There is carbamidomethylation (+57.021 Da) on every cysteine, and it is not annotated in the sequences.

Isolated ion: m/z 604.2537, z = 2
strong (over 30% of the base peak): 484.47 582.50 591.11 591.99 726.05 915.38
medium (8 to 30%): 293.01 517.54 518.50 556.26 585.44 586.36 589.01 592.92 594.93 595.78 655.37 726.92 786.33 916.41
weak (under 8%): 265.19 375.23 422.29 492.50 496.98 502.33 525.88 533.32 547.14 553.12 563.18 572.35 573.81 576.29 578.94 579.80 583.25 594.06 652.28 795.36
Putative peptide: YEEMVDFM(ox)K
Match confidence: confident
Modifications: oxidation on M8
Calculated monoisotopic mass: 1206.4937 Da
Mass error: -0.7 ppm
Bonds covered: 4 of 8
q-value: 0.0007
Neutral mass: 1206.493 Da
Peak labels:
265.19 → a2
293.01 → b2
553.12 → b4
556.26 → y4
652.28 → b5
655.37 → y5
786.33 → y6
915.38 → y7
916.41 → y7 13C

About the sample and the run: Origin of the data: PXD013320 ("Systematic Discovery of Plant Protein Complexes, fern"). The sample was obtained from Ceratopteris richardii. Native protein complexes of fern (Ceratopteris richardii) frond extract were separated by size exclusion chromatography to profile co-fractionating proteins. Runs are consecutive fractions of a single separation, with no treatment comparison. Recorded for this sample: run type: fraction series; material: frond extract; extract: native extract, size exclusion chromatography. Enzyme used for proteolysis: trypsin. Source instrument: Orbitrap Fusion. The fragment scans are low resolution (about ±0.5 m/z).